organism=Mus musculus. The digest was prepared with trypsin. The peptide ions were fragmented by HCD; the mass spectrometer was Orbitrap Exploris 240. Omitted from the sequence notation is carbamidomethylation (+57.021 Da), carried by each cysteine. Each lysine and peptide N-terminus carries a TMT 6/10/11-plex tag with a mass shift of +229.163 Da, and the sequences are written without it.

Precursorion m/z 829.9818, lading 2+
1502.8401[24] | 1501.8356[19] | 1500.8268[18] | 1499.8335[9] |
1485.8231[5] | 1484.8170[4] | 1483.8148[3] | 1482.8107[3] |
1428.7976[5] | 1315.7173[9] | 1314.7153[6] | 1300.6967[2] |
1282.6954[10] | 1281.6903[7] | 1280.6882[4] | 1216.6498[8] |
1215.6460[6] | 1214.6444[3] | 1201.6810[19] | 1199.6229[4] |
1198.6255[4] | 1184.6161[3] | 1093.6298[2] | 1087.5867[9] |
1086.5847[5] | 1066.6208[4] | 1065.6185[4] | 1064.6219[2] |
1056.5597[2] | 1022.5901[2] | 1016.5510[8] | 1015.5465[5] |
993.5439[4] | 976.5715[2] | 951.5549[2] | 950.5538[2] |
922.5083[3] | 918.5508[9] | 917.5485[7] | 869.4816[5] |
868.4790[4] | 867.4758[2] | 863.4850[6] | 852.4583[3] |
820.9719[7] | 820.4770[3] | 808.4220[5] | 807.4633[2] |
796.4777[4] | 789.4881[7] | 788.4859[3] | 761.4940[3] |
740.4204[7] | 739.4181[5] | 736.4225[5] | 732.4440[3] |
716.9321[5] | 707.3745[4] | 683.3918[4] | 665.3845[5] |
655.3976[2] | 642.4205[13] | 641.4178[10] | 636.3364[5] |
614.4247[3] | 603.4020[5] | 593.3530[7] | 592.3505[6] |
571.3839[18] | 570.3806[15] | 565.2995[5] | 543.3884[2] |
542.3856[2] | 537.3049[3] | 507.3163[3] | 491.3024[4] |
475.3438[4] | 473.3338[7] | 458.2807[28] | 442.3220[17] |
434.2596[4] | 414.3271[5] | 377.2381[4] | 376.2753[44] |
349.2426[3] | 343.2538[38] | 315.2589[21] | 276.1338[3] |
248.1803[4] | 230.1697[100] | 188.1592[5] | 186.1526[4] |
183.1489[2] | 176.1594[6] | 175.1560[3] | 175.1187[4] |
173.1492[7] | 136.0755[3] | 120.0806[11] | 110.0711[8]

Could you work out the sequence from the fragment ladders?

Precursor m/z = 829.9818, charge = 2+, neutral mass = 1657.949 Da.

y ladder as read from the C-terminus, with water plus a proton (19.018) as the base:
y1 376.2753: +357.2575 = K(+229.16)
y2 475.3438: +99.0685 = V
y3 603.4020: +128.0582 = Q
y4 732.4440: +129.0420 = E
y5 863.4850: +131.0410 = M
y6 976.5715: +113.0865 = L/I
y? 1201.6810: +225.1095 = possibly P + Q
What is left from the last y ion to MH+: 457.28 = possibly D + L/I, or E + V, or M + P, after taking off the terminal +229.16

b series, read from the N-terminus, starting from a proton (1.007):
b1 343.2538: +342.2465 = L/I with the terminal +229.16
b2 458.2807: +115.0269 = D
b? 683.3918: +225.1111 = possibly P + Q
b? 796.4777: +113.0859 = L/I
b? 1056.5597: +260.0820 = possibly E + M
b? 1184.6161: +128.0564 = Q
From the final b ion to the whole peptide (MH+ minus water): 456.33 = possibly K(+229.16) + V

Putting the steps together: LD{225.1111}LMEQVK. This is not a full sequence. L = Leu or Ile.

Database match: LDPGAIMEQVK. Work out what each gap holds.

PGA accounts for the 225.1111 gap (calc. 225.111).
Whole peptide: calculated 1657.948 Da, measured 1657.949.

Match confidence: 99%
Ions assigned: tag ion (230.17) | a1 (315.26) | b1 (343.25) | y1 (376.28) | b2 (458.28) | y2 (475.34) | y3 (603.40) | a5 (655.40) | b5-18 (665.38) | b5 (683.39) | y4 (732.44) | b6 (796.48) | parent-18^2 (820.97) | y5 (863.49) | y6 (976.57) | b8 (1056.56) | b9 (1184.62) | y9 (1201.68)